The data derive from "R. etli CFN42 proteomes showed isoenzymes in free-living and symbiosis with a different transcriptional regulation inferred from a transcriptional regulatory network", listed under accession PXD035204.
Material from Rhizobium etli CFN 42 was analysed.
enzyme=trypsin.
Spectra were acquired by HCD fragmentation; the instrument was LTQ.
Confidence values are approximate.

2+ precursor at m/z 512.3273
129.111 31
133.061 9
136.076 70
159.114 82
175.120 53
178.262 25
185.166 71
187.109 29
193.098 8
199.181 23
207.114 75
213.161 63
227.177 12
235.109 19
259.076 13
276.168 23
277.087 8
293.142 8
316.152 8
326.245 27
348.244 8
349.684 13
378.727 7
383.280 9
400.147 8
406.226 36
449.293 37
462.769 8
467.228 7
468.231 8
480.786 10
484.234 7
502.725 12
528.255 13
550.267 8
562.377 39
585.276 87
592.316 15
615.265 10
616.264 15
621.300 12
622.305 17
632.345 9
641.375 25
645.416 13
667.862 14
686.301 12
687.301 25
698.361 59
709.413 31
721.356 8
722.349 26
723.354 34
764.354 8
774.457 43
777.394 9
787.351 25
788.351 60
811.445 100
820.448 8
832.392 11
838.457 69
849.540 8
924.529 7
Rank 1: LLRPGGLAAR (prob. 0.85)
Modified residues: none; Molecular formula: C45H82N16O11; Theoretical neutral mass: 1022.6349 Da; Error: +5.0 ppm; Explained intensity: 8%; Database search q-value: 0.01; Taxon: Rhizobium etli; Neutral mass: 1022.640 Da
Fragment ions:
129.111 31 unknown
133.061 9 unknown
136.076 70 unknown
159.114 82 unknown
175.120 53 y1
178.262 25 unknown
185.166 71 unknown
187.109 29 unknown
193.098 8 unknown
199.181 23 a2
207.114 75 unknown
213.161 63 unknown
227.177 12 b2
235.109 19 unknown
259.076 13 unknown
276.168 23 unknown
277.087 8 unknown
293.142 8 unknown
316.152 8 unknown
326.245 27 unknown
348.244 8 unknown
349.684 13 unknown
378.727 7 unknown
383.280 9 b3
400.147 8 unknown
406.226 36 unknown
449.293 37 unknown
462.769 8 unknown
467.228 7 unknown
468.231 8 unknown
480.786 10 unknown
484.234 7 unknown
502.725 12 unknown
528.255 13 unknown
550.267 8 unknown
562.377 39 unknown
585.276 87 unknown
592.316 15 unknown
615.265 10 unknown
616.264 15 unknown
621.300 12 unknown
622.305 17 unknown
632.345 9 unknown
641.375 25 y7
645.416 13 unknown
667.862 14 unknown
686.301 12 unknown
687.301 25 unknown
698.361 59 unknown
709.413 31 unknown
721.356 8 unknown
722.349 26 unknown
723.354 34 unknown
764.354 8 unknown
774.457 43 unknown
777.394 9 unknown
787.351 25 unknown
788.351 60 unknown
811.445 100 unknown
820.448 8 unknown
832.392 11 unknown
838.457 69 unknown
849.540 8 b9
924.529 7 unknown
Apparently also in the isolation window: VILIGHTDR/2 at m/z 512.30, with 213.161 is b2; 326.245 is b3; 528.255 is y4; 585.276 is y5; 698.361 is y6; 811.445 is y7; 924.529 is y8